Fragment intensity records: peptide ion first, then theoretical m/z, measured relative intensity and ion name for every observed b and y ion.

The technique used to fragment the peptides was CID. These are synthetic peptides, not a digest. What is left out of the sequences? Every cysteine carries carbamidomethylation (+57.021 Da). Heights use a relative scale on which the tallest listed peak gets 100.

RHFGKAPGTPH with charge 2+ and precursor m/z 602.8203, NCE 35
253.130 <47%> "y2"
294.167 <7%> "b2"
354.177 <2%> "y3"
382.706 <2%> "y8++"
397.725 <3%> "b7++"
411.199 <2%> "y4"
426.235 <3%> "b8++"
441.236 <7%> "b3"
476.759 <15%> "b9++"
498.257 <7%> "b4"
508.251 <72%> "y5"
524.770 <5%> "y10++"
525.286 <40%> "b10++"
579.289 <26%> "y6"
626.352 <32%> "b5"
697.389 <100%> "b6"
707.383 <1%> "y7"
764.405 <5%> "y8"
794.442 <5%> "b7"
851.464 <10%> "b8"
911.473 <8%> "y9"
952.511 <75%> "b9"
1048.532 <15%> "y10"
1049.564 <10%> "b10"

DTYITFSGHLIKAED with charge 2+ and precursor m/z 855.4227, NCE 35
334.124 <3%> "y3"
380.145 <9%> "b3"
462.219 <28%> "y4"
493.229 <6%> "b4"
511.733 <1%> "b9++"
575.304 <9%> "y5"
594.277 <5%> "b5"
609.312 <5%> "y11++"
624.817 <2%> "b11++"
665.854 <13%> "y12++"
688.388 <10%> "y6"
724.383 <40%> "b13++"
741.345 <4%> "b6"
747.385 <14%> "y13++"
788.904 <100%> "b14++"
797.909 <22%> "y14++"
825.446 <15%> "y7"
828.377 <14%> "b7"
882.468 <11%> "y8"
885.399 <2%> "b8"
969.500 <18%> "y9"
1022.458 <10%> "b9"
1116.568 <18%> "y10"
1135.542 <17%> "b10"
1217.616 <29%> "y11"
1248.626 <73%> "b11"
1330.700 <6%> "y12"
1376.721 <11%> "b12"
1447.758 <1%> "b13"

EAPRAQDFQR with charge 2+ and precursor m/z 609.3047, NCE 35
175.119 <3%> "y1"
263.143 <2%> "b5++"
303.178 <3%> "y2"
450.246 <100%> "y3"
454.241 <3%> "b4"
458.220 <2%> "b8++"
509.265 <14%> "y8++"
522.249 <2%> "b9++"
525.278 <1%> "b5"
544.783 <99%> "y9++"
565.273 <6%> "y4"
653.337 <4%> "b6"
693.331 <3%> "y5"
764.369 <10%> "y6"
768.363 <94%> "b7"
915.432 <3%> "b8"
1043.490 <10%> "b9"

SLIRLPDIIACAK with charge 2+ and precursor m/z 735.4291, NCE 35
218.150 <4%> "y2"
314.207 <1%> "b3"
378.181 <24%> "y3"
398.240 <2%> "b7++"
444.236 <1%> "y8++"
449.218 <32%> "y4"
454.782 <7%> "b8++"
470.309 <15%> "b4"
500.778 <2%> "y9++"
511.324 <12%> "b9++"
546.842 <8%> "b10++"
562.302 <17%> "y5"
578.829 <3%> "y10++"
583.393 <12%> "b5"
626.858 <6%> "b11++"
635.371 <11%> "y11++"
662.376 <4%> "b12++"
675.386 <75%> "y6"
680.445 <7%> "b6"
691.913 <6%> "y12++"
790.413 <3%> "y7"
795.472 <100%> "b7"
887.466 <28%> "y8"
908.556 <50%> "b8"
1000.550 <18%> "y9"
1021.640 <47%> "b9"
1092.678 <47%> "b10"
1156.651 <3%> "y10"
1252.708 <20%> "b11"
1323.745 <24%> "b12"

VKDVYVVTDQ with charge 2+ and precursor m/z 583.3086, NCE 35
228.171 <2%> "b2"
262.103 <15%> "y2"
303.168 <2%> "b5++"
343.198 <3%> "b3"
363.151 <30%> "y3"
402.237 <1%> "b7++"
442.266 <15%> "b4"
452.761 <4%> "b8++"
462.219 <74%> "y4"
510.274 <15%> "b9++"
533.774 <6%> "y9++"
561.288 <55%> "y5"
605.329 <19%> "b5"
704.398 <100%> "b6"
724.351 <21%> "y6"
803.466 <72%> "b7"
823.420 <2%> "y7"
904.514 <15%> "b8"
938.447 <5%> "y8"
1019.541 <21%> "b9"

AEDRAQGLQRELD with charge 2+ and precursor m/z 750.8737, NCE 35
472.215 <7%> "b4"
515.270 <4%> "y9++"
532.273 <4%> "y4"
543.252 <3%> "b5"
563.292 <14%> "b10++"
593.320 <100%> "y10++"
627.813 <54%> "b11++"
650.834 <94%> "y11++"
660.331 <5%> "y5"
671.311 <8%> "b6"
684.355 <59%> "b12++"
715.355 <6%> "y12++"
728.332 <12%> "b7"
773.415 <2%> "y6"
830.437 <10%> "y7"
841.416 <8%> "b8"
958.495 <4%> "y8"
969.475 <7%> "b9"
1029.532 <8%> "y9"

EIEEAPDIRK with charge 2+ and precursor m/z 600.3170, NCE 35
243.134 <11%> "b2"
303.214 <7%> "y2"
350.211 <4%> "y6++"
372.177 <4%> "b3"
414.732 <7%> "y7++"
416.298 <57%> "y3"
479.254 <46%> "y8++"
501.219 <7%> "b4"
527.264 <4%> "b9++"
535.796 <18%> "y9++"
572.256 <21%> "b5"
628.378 <96%> "y5"
699.415 <50%> "y6"
784.336 <7%> "b7"
828.457 <25%> "y7"
957.500 <100%> "y8"
1053.521 <7%> "b9"

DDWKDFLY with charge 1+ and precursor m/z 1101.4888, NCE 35
417.140 <7%> "b3"
545.235 <6%> "b4"
660.262 <25%> "b5"
685.356 <6%> "y5"
807.331 <41%> "b6"
871.435 <53%> "y6"
920.415 <100%> "b7"
986.462 <7%> "y7"

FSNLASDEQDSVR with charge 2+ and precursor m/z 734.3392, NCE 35
274.187 <2%> "y2"
349.151 <10%> "b3"
361.219 <8%> "y3"
462.235 <13%> "b4"
476.246 <9%> "y4"
533.272 <21%> "b5"
604.305 <13%> "y5"
617.289 <10%> "y11++"
620.304 <4%> "b6"
660.805 <3%> "y12++"
848.374 <25%> "y7"
864.373 <2%> "b8"
935.406 <100%> "y8"
992.432 <4%> "b9"
1006.444 <81%> "y9"
1107.459 <5%> "b10"
1119.528 <10%> "y10"
1194.491 <1%> "b11"
1233.571 <2%> "y11"
1293.559 <3%> "b12"

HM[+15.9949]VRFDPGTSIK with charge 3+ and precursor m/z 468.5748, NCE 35
147.113 <7%> "y1"
260.197 <5%> "y2"
270.639 <3%> "b4++"
285.102 <3%> "b2"
301.679 <4%> "y6++"
344.173 <4%> "b5++"
347.229 <3%> "y3"
359.193 <2%> "y7++"
384.170 <4%> "b3"
401.687 <100%> "b6++"
432.727 <5%> "y8++"
450.213 <40%> "b7++"
478.724 <3%> "b8++"
505.298 <4%> "y5"
510.777 <3%> "y9++"
529.248 <8%> "b9++"
540.271 <10%> "b4"
560.311 <18%> "y10++"
572.764 <25%> "b10++"
602.351 <86%> "y6"
629.306 <22%> "b11++"
633.829 <25%> "y11++"
687.340 <1%> "b5"
717.378 <2%> "y7"
802.366 <5%> "b6"

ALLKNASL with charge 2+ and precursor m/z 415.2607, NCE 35
132.102 <10%> "y1"
185.128 <37%> "b2"
219.134 <9%> "y2"
298.213 <10%> "b3"
306.197 <2%> "b6++"
323.200 <8%> "y6++"
349.713 <17%> "b7++"
379.742 <6%> "y7++"
404.214 <4%> "y4"
426.307 <1%> "b4"
532.309 <22%> "y5"
611.388 <11%> "b6"
645.393 <100%> "y6"
698.420 <41%> "b7"

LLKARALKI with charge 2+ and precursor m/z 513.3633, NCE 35
227.175 <4%> "b2"
260.197 <6%> "y2"
327.227 <1%> "b6++"
373.281 <1%> "y3"
383.769 <3%> "b7++"
400.279 <38%> "y7++"
426.307 <4%> "b4"
444.318 <2%> "y4"
447.816 <100%> "b8++"
456.821 <61%> "y8++"
582.409 <2%> "b5"
600.419 <3%> "y5"
653.446 <2%> "b6"
671.456 <14%> "y6"
766.530 <20%> "b7"
799.551 <17%> "y7"
894.625 <5%> "b8"
912.635 <2%> "y8"